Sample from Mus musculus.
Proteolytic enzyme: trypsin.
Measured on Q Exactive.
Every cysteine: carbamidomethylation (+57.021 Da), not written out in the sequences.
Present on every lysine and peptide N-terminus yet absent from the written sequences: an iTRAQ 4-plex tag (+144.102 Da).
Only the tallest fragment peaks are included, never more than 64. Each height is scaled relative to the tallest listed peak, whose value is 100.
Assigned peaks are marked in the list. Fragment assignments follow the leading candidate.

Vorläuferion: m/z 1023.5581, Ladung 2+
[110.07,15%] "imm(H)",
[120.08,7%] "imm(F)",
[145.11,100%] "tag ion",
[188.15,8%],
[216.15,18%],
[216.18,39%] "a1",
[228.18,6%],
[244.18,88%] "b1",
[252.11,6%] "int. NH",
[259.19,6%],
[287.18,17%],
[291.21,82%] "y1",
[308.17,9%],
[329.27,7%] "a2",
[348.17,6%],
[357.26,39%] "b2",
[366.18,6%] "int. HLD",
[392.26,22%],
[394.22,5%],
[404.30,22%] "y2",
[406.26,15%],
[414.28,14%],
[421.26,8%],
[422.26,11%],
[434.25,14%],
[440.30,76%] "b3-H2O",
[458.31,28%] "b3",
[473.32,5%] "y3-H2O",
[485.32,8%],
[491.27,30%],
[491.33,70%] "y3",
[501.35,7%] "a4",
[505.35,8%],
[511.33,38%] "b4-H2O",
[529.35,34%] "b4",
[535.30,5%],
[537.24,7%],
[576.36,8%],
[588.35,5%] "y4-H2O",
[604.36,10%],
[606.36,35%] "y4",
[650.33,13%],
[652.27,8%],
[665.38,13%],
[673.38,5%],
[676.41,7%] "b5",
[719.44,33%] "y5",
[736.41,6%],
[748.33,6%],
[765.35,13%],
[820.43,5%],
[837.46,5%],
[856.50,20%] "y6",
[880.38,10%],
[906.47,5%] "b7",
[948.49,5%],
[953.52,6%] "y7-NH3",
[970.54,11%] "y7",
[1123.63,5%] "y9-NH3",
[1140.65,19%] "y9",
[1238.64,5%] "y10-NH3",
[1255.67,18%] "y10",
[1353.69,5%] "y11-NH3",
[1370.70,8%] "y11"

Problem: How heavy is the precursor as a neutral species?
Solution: In daltons, 2045.102, from (m/z − 1.00728) × 2.

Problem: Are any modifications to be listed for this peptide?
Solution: Yes, report deamidation on N6.

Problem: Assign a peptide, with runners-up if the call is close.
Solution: VITAFN(deam)DGLNHLDSLK (99%)

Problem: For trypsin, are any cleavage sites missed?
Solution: None present.

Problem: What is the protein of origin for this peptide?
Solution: Hemoglobin subunit beta-1 (Hbb-b1, P02088), residues 68 to 83; the same sequence is also encoded elsewhere (other genes: 2).

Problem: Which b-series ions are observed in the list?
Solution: b1, b2, b3, b4, b5 and b7.